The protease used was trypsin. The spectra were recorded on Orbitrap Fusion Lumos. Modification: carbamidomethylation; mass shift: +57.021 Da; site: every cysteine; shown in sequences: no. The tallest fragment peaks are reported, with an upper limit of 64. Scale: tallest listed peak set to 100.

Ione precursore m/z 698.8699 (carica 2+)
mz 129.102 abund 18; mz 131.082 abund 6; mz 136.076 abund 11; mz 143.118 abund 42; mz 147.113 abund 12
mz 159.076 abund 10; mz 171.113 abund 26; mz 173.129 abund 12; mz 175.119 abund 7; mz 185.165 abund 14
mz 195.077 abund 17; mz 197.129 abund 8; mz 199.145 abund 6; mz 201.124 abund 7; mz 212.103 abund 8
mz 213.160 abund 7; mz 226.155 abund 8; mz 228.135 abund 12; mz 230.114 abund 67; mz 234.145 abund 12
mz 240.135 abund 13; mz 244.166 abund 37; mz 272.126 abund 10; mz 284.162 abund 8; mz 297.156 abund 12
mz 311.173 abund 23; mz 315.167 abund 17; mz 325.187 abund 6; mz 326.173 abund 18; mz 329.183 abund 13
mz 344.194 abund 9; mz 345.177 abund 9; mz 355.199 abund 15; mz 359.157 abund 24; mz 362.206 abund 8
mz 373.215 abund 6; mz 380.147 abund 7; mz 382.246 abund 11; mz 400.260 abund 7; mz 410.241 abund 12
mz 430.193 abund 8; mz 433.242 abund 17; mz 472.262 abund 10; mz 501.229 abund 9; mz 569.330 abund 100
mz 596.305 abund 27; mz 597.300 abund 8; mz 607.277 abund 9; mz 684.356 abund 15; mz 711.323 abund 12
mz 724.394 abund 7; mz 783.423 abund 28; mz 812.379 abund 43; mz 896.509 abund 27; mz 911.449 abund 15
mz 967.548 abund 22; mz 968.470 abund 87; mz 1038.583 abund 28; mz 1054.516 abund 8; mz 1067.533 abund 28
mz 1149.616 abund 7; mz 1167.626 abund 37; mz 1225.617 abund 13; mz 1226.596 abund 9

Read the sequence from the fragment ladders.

Converting the precursor at m/z 698.8699 (2+) to neutral mass gives 1395.725 Da.

For the y series, read from the C-terminus and start from water plus a proton (19.018):
y1 147.113: +128.095 = K
y2 244.166: +97.053 = P
y? 569.330: +325.164 = an unassigned stretch
y? 684.356: +115.026 = D
y? 783.423: +99.067 = V
y? 896.509: +113.086 = L/I
y? 967.548: +71.039 = A
y? 1038.583: +71.035 = A
y? 1167.626: +129.043 = E
Last y ion to MH+: 229.11 = a gap consistent with Q + T

b fragments, read from the N-terminus, starting with one proton (1.007):
b2 230.114: +229.107 = a gap consistent with Q + T
b3 359.157: +129.043 = E
b4 430.193: +71.036 = A
b5 501.229: +71.036 = A

Together the steps give <gap 229.107>EAALVD<gap 325.164>PK, with each open stretch written as its mass. Any L could be I.

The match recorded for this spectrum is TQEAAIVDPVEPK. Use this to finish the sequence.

- TQ: calculated 229.106, observed 229.107
- PVE: calculated 325.164, observed 325.164
Peptide mass: 1395.725 Da (calculated).

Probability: 99%
Peak annotations:
m/z 569.330: y5
m/z 230.114: b2
m/z 244.166: y2
m/z 1167.626: y11
m/z 783.423: y7
m/z 1038.583: y10
m/z 596.305: b6-H2O
m/z 896.509: y8
m/z 359.157: b3
m/z 967.548: y9
m/z 326.173: int PVE
m/z 129.102: y1-H2O
m/z 684.356: y6
m/z 355.199: y3-H2O
m/z 185.165: int IV-CO
m/z 147.113: y1
m/z 272.126: int EAA
m/z 501.229: b5
m/z 430.193: b4
m/z 212.103: b2-H2O
m/z 226.155: y2-H2O
m/z 197.129: int PV
m/z 213.160: int IV
m/z 1149.616: y11-H2O